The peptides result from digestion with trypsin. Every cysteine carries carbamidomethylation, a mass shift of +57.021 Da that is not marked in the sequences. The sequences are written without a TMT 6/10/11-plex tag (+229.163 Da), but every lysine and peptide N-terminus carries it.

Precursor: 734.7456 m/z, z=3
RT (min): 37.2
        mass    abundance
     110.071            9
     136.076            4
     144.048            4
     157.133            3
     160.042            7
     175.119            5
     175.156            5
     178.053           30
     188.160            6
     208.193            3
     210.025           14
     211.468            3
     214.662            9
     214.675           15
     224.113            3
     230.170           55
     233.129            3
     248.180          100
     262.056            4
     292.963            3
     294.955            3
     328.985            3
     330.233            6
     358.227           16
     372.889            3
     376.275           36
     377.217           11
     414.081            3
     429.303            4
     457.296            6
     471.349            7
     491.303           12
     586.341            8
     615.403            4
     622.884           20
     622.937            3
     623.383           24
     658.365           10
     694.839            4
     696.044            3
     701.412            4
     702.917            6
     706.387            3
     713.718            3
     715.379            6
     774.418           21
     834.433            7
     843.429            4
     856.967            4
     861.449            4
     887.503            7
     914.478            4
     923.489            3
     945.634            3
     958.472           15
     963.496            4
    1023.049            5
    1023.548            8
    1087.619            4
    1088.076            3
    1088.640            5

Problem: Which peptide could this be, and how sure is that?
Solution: QVEEAGDKLPADDK (confidence 99%)

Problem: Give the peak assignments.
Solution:
| m/z | ion |
|---|---|
| 376.275 | y1 |
| 491.303 | y2 |
| 774.418 | y5 |
| 887.503 | y6 |
| 622.884 | y7^2 |
| 358.227 | b1 |
| 457.296 | b2 |
| 586.341 | b3 |
| 715.379 | b4 |
| 958.472 | b7 |
| 658.365 | b8^2 |
| 330.233 | a1 |
| 429.303 | a2 |
| 230.170 | intact tag |
| 623.383 | y7^2 iso1 |

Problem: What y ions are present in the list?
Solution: y1, y2, y5, y6 and y7.

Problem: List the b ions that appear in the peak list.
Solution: b1, b2, b3, b4, b7 and b8.